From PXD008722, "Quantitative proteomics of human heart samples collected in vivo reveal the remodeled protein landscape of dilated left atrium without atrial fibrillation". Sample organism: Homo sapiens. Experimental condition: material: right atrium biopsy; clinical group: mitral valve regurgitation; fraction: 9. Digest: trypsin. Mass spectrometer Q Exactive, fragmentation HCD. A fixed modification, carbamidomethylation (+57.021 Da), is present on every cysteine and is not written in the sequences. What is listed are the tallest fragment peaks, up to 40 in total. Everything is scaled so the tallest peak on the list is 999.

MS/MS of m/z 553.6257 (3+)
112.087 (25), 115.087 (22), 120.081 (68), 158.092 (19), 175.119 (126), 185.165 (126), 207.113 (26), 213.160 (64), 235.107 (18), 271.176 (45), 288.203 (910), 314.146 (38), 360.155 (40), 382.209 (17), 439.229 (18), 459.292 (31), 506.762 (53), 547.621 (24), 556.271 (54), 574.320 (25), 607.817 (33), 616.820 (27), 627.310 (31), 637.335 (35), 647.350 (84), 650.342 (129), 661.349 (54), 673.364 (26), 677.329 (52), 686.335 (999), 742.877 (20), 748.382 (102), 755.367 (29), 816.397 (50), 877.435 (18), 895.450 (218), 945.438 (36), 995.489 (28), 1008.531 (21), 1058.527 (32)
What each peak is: immonium R-NH3 at 112.087, immonium F at 120.081, y1-NH3 at 158.092, y1 at 175.119, y2-NH3 at 271.176, y2 at 288.203, b2 at 314.146, internal PFD at 360.155, b8 2+ at 506.762, parent-H2O 3+ at 547.621, b4 at 556.271, y10-H2O 2+ at 607.817, y10 2+ at 616.820, b5 at 627.310, y5 at 647.350, y11 2+ at 673.364, b11-H2O 2+ at 677.329, b11 2+ at 686.335, b12 2+ at 742.877, b6 at 755.367, b8-NH3 at 995.489
Possible sequences:
#1 [Formyl]-ERLEAQTRPFDIR - more likely than not
Precursor neutral mass: 1657.855 Da